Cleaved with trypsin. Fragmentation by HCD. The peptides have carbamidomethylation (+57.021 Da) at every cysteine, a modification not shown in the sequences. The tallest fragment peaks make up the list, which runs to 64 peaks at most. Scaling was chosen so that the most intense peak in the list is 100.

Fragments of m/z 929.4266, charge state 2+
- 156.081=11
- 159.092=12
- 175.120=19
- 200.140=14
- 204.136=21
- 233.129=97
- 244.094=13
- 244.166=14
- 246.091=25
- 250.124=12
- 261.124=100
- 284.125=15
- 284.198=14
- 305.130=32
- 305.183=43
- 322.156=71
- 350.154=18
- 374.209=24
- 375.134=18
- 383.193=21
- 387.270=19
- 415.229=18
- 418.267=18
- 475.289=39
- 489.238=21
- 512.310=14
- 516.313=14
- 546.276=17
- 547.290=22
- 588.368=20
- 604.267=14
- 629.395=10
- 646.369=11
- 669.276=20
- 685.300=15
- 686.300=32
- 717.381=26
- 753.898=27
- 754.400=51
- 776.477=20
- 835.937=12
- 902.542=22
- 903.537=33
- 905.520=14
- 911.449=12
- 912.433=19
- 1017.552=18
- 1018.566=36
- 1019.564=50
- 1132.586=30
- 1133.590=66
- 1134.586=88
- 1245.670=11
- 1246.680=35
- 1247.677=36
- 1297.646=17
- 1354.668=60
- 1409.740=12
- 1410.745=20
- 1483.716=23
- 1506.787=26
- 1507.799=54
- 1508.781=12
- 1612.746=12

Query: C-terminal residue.
Residue: arginine (R).

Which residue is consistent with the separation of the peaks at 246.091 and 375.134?
gap=129.043; residue=glutamate (E); residue mass=129.043

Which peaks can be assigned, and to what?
[(175.120, "y1"), (387.270, "y3"), (516.313, "y4"), (629.395, "y5"), (776.477, "y6"), (905.520, "y7"), (1019.564, "y8"), (1134.586, "y9"), (1297.646, "y10"), (1354.668, "y11"), (1483.716, "y12"), (1612.746, "y13"), (246.091, "b2"), (375.134, "b3")]

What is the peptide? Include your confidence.
MNEEGYDNEFLELVR [firm]

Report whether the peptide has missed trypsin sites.
No missed sites.

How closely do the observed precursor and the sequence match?
theoretical_mz=929.4198; error=+7.3 ppm.